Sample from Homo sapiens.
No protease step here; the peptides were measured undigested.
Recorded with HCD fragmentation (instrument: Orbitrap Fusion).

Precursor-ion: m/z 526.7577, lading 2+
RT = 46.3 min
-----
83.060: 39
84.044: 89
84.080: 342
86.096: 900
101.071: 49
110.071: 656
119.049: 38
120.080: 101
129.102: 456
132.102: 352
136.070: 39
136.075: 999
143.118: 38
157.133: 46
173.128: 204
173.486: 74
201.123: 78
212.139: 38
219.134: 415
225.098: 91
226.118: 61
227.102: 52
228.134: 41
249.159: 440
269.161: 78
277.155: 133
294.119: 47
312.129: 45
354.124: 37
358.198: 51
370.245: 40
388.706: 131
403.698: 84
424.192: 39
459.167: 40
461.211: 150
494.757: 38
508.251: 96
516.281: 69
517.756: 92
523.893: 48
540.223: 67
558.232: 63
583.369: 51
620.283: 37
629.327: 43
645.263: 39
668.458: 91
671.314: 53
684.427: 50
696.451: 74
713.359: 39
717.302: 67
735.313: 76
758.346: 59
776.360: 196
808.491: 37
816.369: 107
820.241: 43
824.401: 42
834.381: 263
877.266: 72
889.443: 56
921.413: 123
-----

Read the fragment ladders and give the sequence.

The precursor appears at m/z 526.7577 with charge 2+; its neutral mass is 1051.501 Da.

y ions: C-terminus first, starting mass water plus a proton (19.018):
y1 132.102: +113.084 = L/I
y2 219.134: +87.032 = S
y 629.327: +410.193 = a gap, not read here
y 776.360: +147.033 = M(+15.99)
y 889.443: +113.083 = L/I
MH+ minus the last y ion: 163.07 = Y

Series: b; read from: N-terminus; start: a proton (1.007):
b2 277.155: +276.148 = a mass that would fit L/I + Y
b3 424.192: +147.037 = M(+15.99)
b 735.313: +311.121 = a gap, not read here
b 834.381: +99.068 = V
b 921.413: +87.032 = S
Final b -> MH+ less water: 113.08 = L/I

Sequence with mass gaps: YLM[Oxidation][311.121 Da]VSL. Read L as L or I.

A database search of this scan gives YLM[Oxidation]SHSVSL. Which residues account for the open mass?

The gap of 311.121 is SHS, calculated 311.123.
The whole peptide comes to 1051.501 Da, against 1051.501 measured.

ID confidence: confident, 99%
Fragment assignments:
- 136.075: immonium Y
- 86.096: immonium L/I
- 110.071: immonium H
- 249.159: a2
- 219.134: y2
- 132.102: y1
- 834.381: b7
- 776.360: y7
- 461.211: b8(2+)
- 277.155: b2
- 921.413: b8
- 816.369: b7-18
- 517.756: p-18(2+)
- 225.098: int. SH
- 201.123: y2-18
- 735.313: b6
- 717.302: b6-18
- 758.346: y7-18
- 889.443: y8
- 671.314: b6-64
- 294.119: int. SHS-18
- 312.129: int. SHS
- 629.327: y6
- 459.167: int. M[Oxidation]SHS
- 424.192: b3
- 494.757: p-64(2+)